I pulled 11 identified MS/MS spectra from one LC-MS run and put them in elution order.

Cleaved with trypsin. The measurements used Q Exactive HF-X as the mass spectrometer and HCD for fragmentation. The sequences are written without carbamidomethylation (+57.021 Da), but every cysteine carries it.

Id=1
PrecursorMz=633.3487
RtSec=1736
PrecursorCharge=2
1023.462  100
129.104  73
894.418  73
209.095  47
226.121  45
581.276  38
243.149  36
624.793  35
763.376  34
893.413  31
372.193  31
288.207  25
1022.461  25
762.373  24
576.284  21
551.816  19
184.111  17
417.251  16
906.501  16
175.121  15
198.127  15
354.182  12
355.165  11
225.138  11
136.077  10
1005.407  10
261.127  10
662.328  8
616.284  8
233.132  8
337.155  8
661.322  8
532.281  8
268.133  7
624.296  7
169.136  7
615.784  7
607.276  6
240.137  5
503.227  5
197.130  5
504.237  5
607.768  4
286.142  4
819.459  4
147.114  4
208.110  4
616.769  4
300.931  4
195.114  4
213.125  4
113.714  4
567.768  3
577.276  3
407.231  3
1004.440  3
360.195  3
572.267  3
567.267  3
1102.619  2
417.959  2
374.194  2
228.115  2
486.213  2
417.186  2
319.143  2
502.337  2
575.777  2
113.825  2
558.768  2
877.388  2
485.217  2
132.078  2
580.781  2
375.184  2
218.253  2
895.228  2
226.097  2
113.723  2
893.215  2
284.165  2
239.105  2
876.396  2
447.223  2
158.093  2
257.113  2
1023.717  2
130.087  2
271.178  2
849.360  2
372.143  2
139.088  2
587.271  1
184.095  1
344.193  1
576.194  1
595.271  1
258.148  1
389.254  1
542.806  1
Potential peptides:
- YPVSSTEINKK | 90%
Elemental formula: C56H92N14O19 | Precursor error: +13.0 ppm | Protein: Deoxyguanosinetriphosphate triphosphohydrolase (RAK27_15375, A0AAW9K611)
Fragment assignments:
y1-H2O	129.104
y1-NH3	130.087
immonium Y	136.077
y1	147.114
a2	233.132
b2	261.127
b3	360.195
y3	389.254
b4	447.223
y4	502.337
y10-H2O++	542.806
y10++	551.816
y7	819.459
y8	906.501
y10	1102.619
Probably co-isolated: NKEMTEDELR (2+), giving y1 175.121, b2 243.149, y2 288.207, b3 372.193, y3 417.251, y4 532.281, y5 661.322, y6 762.373, y7 893.413, y8 1022.461

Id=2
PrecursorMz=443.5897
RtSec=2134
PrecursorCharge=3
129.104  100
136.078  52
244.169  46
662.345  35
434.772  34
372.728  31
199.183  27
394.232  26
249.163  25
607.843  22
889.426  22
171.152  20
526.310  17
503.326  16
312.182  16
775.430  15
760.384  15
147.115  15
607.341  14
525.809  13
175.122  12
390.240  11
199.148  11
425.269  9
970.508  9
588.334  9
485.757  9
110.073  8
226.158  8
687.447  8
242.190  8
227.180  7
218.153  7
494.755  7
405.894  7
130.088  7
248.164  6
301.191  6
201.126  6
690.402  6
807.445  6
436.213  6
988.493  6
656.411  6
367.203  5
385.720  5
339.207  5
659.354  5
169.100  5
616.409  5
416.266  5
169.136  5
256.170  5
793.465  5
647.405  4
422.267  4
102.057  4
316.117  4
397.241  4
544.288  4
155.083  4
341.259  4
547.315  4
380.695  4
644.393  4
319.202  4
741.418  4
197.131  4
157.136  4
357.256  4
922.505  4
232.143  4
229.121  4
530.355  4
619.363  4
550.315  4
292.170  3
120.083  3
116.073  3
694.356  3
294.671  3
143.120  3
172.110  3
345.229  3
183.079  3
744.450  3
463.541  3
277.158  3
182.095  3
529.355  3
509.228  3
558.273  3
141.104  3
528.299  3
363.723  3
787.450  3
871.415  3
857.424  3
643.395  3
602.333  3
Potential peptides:
- LKVVEGDYIHR | 99%
Elemental formula: C60H97N17O17 | Precursor error: +16.9 ppm | Protein: DNA-directed RNA polymerase subunit beta' (rpoC, A0AAW9JXY1)
Fragment assignments:
immonium E	102.057
immonium H	110.073
immonium Y	136.078
y1	175.122
b2	242.190
y4++	294.671
y2	312.182
b3	341.259
y6++	380.695
y10+++	405.894
y3	425.269
y7-H2O++	436.213
y8++	494.755
y9++	544.288
y4	588.334
b7	741.418
y6	760.384
y7-H2O	871.415
y7	889.426
y8	988.493
Probably co-isolated: QAALLATAK (2+), giving y1 147.115, y2 218.153, y3 319.202, y4 390.240, y5 503.326, y6 616.409, y7 687.447

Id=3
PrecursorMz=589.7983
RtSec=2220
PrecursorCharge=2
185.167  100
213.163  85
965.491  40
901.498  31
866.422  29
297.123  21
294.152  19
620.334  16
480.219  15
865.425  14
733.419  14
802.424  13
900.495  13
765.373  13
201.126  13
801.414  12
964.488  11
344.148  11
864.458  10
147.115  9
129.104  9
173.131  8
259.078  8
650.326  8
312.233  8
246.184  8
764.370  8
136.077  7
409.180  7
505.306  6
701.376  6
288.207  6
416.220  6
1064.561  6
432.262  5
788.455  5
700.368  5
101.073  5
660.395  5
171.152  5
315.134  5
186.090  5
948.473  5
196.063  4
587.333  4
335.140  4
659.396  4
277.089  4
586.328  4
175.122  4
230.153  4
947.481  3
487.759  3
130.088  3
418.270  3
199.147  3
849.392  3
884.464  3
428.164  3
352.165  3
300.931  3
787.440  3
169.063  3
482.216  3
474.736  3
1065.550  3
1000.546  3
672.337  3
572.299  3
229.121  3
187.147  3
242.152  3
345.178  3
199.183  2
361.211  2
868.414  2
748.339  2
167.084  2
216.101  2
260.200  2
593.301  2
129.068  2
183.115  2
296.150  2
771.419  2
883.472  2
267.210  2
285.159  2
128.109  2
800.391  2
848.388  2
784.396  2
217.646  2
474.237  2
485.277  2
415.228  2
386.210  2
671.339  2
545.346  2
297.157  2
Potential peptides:
- EGQMLDSGTIK | 90%
Elemental formula: C48H83N13O19S | Precursor error: +14.5 ppm | Protein: CamS family sex pheromone protein (RAK27_08380, A0AAW9K4Q2)
Fragment assignments:
immonium Q	101.073
y1-H2O	129.104
y1-NH3	130.088
y1	147.115
b2-H2O	169.063
y2	260.200
b3-H2O	297.123
b3	315.134
y4	418.270
b4-H2O	428.164
y9-H2O++	487.759
y5	505.306
y6	620.334
y7	733.419
y8	864.458
Probably co-isolated: IVVTNGIADM[+15.9949]K (2+), giving b2 213.163, y2 294.152, b3 312.233, y3 409.180, y4 480.219, y5 593.301, y6 650.326, y7 764.370, y8 865.425, y9 964.488

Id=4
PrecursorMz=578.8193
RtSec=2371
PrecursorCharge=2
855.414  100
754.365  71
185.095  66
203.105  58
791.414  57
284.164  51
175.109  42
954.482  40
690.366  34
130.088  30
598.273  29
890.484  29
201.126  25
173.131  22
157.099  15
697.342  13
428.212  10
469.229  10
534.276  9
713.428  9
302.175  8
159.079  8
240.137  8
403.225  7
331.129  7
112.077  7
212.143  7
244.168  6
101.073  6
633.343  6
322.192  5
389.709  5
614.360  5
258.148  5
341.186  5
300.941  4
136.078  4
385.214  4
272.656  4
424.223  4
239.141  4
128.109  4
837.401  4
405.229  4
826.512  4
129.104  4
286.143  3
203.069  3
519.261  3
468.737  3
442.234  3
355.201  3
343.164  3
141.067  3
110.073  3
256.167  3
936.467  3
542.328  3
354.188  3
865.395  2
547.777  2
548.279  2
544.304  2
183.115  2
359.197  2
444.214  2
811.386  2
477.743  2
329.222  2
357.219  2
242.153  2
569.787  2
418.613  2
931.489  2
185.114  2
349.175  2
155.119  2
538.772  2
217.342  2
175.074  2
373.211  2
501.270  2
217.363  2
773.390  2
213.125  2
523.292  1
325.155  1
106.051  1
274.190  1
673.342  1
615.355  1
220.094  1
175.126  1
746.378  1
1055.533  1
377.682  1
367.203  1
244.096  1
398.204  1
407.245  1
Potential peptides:
- SDQIVLQEPK | 90%
Elemental formula: C50H85N13O18 | Precursor error: +9.1 ppm | Protein: Uridine kinase (udk, A0AAW9JTT2)
Fragment assignments:
immonium Q	101.073
y1-H2O	129.104
y1-NH3	130.088
a2	175.074
b2	203.069
y2	244.168
b3	331.129
y3-H2O	355.201
y6++	357.219
y3	373.211
b4	444.214
y4	501.270
y5	614.360
y6	713.428
y7	826.512

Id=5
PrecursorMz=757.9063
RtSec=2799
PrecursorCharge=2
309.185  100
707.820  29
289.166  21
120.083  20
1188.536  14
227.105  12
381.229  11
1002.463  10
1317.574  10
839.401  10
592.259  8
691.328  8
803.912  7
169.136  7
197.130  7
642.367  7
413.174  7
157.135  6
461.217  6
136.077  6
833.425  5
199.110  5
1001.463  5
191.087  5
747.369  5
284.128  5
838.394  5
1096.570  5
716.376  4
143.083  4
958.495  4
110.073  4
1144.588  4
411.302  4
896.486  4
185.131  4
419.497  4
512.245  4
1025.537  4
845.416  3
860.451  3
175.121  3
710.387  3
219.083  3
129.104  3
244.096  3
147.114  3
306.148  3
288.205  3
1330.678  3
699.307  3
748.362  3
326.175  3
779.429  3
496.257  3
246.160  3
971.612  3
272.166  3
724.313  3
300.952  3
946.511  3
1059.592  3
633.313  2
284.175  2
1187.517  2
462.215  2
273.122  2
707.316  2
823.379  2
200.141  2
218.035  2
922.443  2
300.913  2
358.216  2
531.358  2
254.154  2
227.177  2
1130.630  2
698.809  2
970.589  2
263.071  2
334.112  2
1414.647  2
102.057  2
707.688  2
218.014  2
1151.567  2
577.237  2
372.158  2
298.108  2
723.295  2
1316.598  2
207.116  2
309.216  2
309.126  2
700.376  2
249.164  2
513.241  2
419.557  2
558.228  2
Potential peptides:
- AISFAESVTIDPHK | 90%
Elemental formula: C68H107N17O22 | Precursor error: +13.5 ppm | Protein: Tyrosine decarboxylase (tdc, A0AAW9K3Z8)
Fragment assignments:
immonium E	102.057
immonium H	110.073
immonium F	120.083
y1-H2O	129.104
y1	147.114
a2	157.135
b2	185.131
b3-H2O	254.154
b3	272.166
y2	284.175
y3	381.229
y4	496.257
y6	710.387
y8	896.486
y9	1025.537
y10	1096.570
y12	1330.678
Probably co-isolated: VPEGEYFVMGDNR (2+), giving y1 175.121, b2 197.130, y2 289.166, b3 326.175, y4 461.217, y5 592.259, y6 691.328, y7 838.394, y8 1001.463

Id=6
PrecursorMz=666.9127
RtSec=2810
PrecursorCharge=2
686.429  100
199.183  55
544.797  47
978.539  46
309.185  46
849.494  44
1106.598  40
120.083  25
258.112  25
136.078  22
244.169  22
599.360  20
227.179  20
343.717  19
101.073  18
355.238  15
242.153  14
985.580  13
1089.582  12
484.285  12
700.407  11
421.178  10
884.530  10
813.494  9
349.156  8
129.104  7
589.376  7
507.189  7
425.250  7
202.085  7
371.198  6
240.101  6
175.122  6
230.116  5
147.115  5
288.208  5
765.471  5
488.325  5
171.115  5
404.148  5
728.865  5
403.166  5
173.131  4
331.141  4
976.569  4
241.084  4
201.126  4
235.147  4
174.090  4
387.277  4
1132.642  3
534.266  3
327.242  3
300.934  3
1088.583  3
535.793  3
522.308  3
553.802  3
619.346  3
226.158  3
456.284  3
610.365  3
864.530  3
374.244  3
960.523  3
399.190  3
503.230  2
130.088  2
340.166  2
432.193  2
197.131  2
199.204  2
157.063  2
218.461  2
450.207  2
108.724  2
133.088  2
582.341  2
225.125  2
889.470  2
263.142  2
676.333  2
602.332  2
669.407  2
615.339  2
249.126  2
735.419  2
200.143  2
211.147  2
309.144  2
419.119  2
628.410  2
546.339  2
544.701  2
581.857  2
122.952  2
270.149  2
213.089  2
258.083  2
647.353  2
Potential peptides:
- LGAINVHASLLPK | 90%
Elemental formula: C61H105N17O16 | Precursor error: +13.7 ppm
Fragment assignments:
y1-H2O	129.104
y1-NH3	130.088
y1	147.115
b2	171.115
y2-H2O	226.158
b3	242.153
y2	244.169
a4	327.242
b4	355.238
y10++	546.339
y11++	581.857
y12++	610.365
y6	628.410
y7	765.471
b10	976.569
Probably co-isolated: LIQEYPTTVLR (2+), giving y1 175.122, b2 227.179, y2 288.208, y3 387.277, b4 484.285, y4 488.325, y5 589.376, y6 686.429, y7 849.494, y8 978.539, y9 1106.598

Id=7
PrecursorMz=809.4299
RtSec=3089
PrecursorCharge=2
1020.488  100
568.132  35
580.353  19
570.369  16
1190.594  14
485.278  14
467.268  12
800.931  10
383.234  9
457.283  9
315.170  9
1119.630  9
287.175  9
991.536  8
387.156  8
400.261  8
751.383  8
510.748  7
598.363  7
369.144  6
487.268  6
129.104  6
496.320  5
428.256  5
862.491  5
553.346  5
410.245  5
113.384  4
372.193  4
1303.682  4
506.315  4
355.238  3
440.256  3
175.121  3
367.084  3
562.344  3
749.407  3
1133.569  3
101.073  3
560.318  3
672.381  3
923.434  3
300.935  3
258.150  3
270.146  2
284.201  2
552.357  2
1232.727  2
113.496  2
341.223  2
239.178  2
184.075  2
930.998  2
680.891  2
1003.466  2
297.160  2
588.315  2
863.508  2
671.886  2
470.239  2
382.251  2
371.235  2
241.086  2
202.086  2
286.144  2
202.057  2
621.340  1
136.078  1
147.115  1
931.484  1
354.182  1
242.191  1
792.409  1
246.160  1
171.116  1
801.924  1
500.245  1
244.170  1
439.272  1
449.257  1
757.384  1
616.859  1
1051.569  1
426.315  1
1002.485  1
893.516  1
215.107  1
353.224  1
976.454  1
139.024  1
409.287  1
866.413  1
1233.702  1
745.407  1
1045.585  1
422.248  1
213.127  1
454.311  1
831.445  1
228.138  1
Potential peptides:
- GSGLLGIPGDYTPQSR | 99%
Elemental formula: C70H112N20O24 | Precursor error: +18.2 ppm | Protein: Choloylglycine hydrolase family protein (RAK27_09090, A0AAW9K201)
Fragment assignments:
immonium Q	101.073
immonium Y	136.078
internal GL	171.116
y1	175.121
b3-H2O	184.075
b3	202.086
internal SGL	258.150
internal GLL	284.201
a4	287.175
b4-H2O	297.160
b4	315.170
internal GLLG	341.223
internal SGLL	371.235
a5	400.261
b5-H2O	410.245
b5	428.256
a6	457.283
b6-H2O	467.268
y4-NH3	470.239
b6	485.278
y4	487.268
y9++	510.748
a7	570.369
b7-H2O	580.353
y5	588.315
b7	598.363
y6	751.383
y7	866.413
y8	923.434
y9-H2O	1002.485
y9-NH3	1003.466
y9	1020.488
y10	1133.569
y11	1190.594
y12	1303.682

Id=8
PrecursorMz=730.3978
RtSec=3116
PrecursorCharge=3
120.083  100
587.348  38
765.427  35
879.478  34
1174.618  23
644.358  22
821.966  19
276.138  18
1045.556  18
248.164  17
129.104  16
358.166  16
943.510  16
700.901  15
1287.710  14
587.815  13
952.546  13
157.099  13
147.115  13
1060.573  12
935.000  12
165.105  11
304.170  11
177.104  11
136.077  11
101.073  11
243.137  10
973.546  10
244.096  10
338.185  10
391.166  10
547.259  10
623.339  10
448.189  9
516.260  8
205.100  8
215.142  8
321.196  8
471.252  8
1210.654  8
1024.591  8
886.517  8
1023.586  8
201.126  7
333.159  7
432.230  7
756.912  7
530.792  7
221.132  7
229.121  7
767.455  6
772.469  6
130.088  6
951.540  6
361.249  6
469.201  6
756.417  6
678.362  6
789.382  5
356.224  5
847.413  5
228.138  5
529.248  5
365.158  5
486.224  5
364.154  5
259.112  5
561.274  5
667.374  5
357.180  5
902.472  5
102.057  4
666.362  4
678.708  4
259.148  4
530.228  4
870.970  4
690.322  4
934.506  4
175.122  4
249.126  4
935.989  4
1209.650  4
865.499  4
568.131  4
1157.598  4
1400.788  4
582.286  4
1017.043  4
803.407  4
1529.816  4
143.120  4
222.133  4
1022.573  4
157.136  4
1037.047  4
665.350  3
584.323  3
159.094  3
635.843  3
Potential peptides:
- VGFQDIEILNSSNGKPEITK | 99%
Elemental formula: C96H157N25O33 | Precursor error: +15.5 ppm | Protein: Holo-[acyl-carrier-protein] synthase (acpS, A0AAW9JQR2)
Fragment assignments:
immonium Q	101.073
immonium E	102.057
immonium F	120.083
a2	129.104
y1-NH3	130.088
y1	147.115
b2	157.099
internal GF-CO	177.104
internal DI-CO	201.126
internal GF	205.100
internal IT	215.142
internal LN	228.138
internal DI	229.121
internal IE	243.137
internal QD	244.096
y2	248.164
internal FQ	276.138
b3	304.170
internal GFQ	333.159
internal IEI	356.224
internal QDI	357.180
internal DIE	358.166
y3	361.249
internal FQD	391.166
b4	432.230
internal GFQD	448.189
internal DIEI	471.252
internal QDIE	486.224
b5-H2O	529.248
b5-NH3	530.228
y10++	530.792
b5	547.259
y5	587.348
y11++	587.815
y12-NH3++	635.843
y12++	644.358
y18+++	678.362
y13++	700.901
y14-H2O++	756.417
y14-NH3++	756.912
y14++	765.427
y7	772.469
b7	789.382
y15++	821.966
y16-NH3++	870.970
y16++	879.478
y8	886.517
b8	902.472
y17-H2O++	934.506
y17-NH3++	935.000
y17++	943.510
y9	973.546
y18++	1017.043
y19-NH3++	1037.047
y19++	1045.556
y10	1060.573
y11-NH3	1157.598
y11	1174.618
y12	1287.710
y13	1400.788

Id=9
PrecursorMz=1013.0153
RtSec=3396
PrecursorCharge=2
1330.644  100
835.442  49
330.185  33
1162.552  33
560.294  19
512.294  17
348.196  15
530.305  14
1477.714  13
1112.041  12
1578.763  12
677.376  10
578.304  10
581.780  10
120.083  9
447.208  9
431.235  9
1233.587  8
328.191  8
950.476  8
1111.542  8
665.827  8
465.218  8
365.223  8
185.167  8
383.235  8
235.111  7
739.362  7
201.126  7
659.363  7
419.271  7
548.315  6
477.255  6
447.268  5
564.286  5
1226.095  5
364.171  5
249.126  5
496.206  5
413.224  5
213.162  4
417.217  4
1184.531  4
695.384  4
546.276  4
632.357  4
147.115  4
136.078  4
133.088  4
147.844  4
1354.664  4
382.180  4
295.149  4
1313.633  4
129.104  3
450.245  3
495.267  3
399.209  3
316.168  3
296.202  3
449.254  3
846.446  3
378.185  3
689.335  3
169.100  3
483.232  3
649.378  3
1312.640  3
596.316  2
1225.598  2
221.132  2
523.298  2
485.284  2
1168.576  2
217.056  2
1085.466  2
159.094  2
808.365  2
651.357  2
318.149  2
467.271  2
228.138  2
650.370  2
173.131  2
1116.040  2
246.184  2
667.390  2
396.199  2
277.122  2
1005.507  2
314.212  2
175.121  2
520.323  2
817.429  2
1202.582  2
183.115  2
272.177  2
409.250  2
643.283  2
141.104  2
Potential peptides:
- FSIVTFPAPDDPSQNYVK | 99%
Elemental formula: C94H137N21O29 | Precursor error: +13.3 ppm | Protein: Signal peptidase I (lepB, A0AAW9JU86)
Fragment assignments:
immonium F	120.083
y1-H2O	129.104
immonium Y	136.078
internal PA-CO	141.104
y1	147.115
internal PA	169.100
internal SI-CO	173.131
internal SI-H2O	183.115
internal IV-CO	185.167
internal SI	201.126
internal IV	213.162
internal TF-CO	221.132
b2	235.111
y2	246.184
internal TF	249.126
internal IVT-H2O	296.202
internal IVT	314.212
internal FPA	316.168
b3-H2O	330.185
b3	348.196
y3	409.250
internal FPAP	413.224
internal TFPA	417.217
a4	419.271
b4	447.268
a5	520.323
y4	523.298
b5-H2O	530.305
b5	548.315
y10++	581.780
y5	651.357
y12++	665.827
a6	667.390
b6-H2O	677.376
internal PSQNYV	689.335
b6	695.384
y13++	739.362
y7-H2O	817.429
y7	835.442
y8	950.476
y10	1162.552
y11	1233.587
y12-H2O	1312.640
y12-H2O M+1	1313.633
y12	1330.644
y13	1477.714
y14	1578.763

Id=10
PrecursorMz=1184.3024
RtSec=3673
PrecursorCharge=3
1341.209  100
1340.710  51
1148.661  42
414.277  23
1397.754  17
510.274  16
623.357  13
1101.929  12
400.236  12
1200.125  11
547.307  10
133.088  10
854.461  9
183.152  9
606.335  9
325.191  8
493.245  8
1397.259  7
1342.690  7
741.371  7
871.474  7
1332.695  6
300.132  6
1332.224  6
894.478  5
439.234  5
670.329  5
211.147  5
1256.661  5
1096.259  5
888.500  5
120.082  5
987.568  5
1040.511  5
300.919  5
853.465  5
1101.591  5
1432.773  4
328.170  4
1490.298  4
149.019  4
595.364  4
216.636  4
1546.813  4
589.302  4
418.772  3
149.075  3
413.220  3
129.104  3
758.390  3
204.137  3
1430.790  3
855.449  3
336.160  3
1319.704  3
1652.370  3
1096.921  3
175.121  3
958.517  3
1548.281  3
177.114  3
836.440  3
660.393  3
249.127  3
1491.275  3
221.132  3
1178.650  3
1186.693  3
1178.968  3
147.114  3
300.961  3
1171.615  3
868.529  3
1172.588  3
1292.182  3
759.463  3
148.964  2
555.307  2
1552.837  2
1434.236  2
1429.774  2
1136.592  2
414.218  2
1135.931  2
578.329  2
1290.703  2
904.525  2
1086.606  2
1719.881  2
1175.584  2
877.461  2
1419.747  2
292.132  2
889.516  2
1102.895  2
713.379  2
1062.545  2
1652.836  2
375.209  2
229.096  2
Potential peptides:
- FTPINNALPAIGELNQAEEVNEAKVEVIFPQR | 99%
Elemental formula: C159H252N42O50 | Precursor error: +10.9 ppm | Protein: GTP cyclohydrolase 1 type 2 homolog (RAK27_04765, A0AAW9JWE0)
Fragment assignments:
immonium F	120.082
y1	175.121
a2	221.132
b2	249.127
internal NNA	300.132
internal PIN	325.191
b3-H2O	328.170
y3	400.236
internal INNA	413.220
internal PINN	439.234
internal PINNA	510.274
y4	547.307
b5-H2O	555.307
internal PINNAL	623.357
y5	660.393
b6-NH3	670.329
b7-NH3	741.371
b7	758.390
y6	759.463
b8-H2O	853.465
b8-NH3	854.461
b8	871.474
y7	888.500
y8	987.568
y30+++	1101.591
y30+++ M+1	1101.929
y20++	1171.615
y10	1186.693
y21++	1200.125
y22++	1256.661
y23++	1292.182
b25++	1332.224
y24++	1340.710
y24++ M+1	1341.209
y25++	1397.259
y25++ M+1	1397.754
y12	1429.774
y26++	1432.773
y28++	1546.813

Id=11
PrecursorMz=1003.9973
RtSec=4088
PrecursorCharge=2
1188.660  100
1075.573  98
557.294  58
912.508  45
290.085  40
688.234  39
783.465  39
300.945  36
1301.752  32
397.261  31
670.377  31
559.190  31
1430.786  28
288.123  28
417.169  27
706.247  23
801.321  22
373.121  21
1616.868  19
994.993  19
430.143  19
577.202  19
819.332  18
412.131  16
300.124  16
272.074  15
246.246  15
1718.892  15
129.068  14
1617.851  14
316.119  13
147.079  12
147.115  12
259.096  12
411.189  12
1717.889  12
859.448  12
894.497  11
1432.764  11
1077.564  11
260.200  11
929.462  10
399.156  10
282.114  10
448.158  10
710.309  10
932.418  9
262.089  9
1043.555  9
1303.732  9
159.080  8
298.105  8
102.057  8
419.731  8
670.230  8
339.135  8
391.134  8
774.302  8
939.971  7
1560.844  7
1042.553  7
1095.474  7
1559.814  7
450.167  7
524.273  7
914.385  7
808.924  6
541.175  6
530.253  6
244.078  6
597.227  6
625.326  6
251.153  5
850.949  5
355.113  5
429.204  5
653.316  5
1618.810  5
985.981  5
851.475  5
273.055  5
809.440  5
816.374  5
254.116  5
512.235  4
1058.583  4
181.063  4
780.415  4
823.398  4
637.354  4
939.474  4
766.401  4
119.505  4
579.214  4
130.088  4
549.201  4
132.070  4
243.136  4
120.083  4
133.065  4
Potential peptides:
- ECTGEEILYELICHLK | 99%
Elemental formula: C87H139N21O29S2 | Precursor error: +15.5 ppm | Protein: Oleate hydratase (RAK27_11635, A0AAW9K542)
Fragment assignments:
a1	102.057
y1-NH3	130.088
y1	147.115
internal TG	159.080
internal EI	243.136
internal HL	251.153
internal EE	259.096
y2	260.200
a2	262.089
b2-H2O	272.074
internal TGE	288.123
b2	290.085
internal GEE-H2O	298.105
internal GEE	316.119
b3-H2O	373.121
b3	391.134
y3	397.261
internal ICH	411.189
internal TGEE	417.169
internal GEEI	429.204
b4-H2O	430.143
b4	448.158
internal LICH	524.273
a5	549.201
y4	557.294
b5-H2O	559.190
b5	577.202
y5	670.377
b6-H2O	688.234
b6	706.247
y12++	780.415
y6	783.465
b7-H2O	801.321
y13++	808.924
b7	819.332
y14-NH3++	850.949
y14++	859.448
y7-H2O	894.497
y7	912.508
b8	932.418
y15++	939.474
y15++ M+1	939.971
precursor-H2O++	994.993
y8	1075.573
b9	1095.474
y9	1188.660
y10	1301.752
y11	1430.786
y12	1559.814
y13	1616.868
y14	1717.889
y14 M+1	1718.892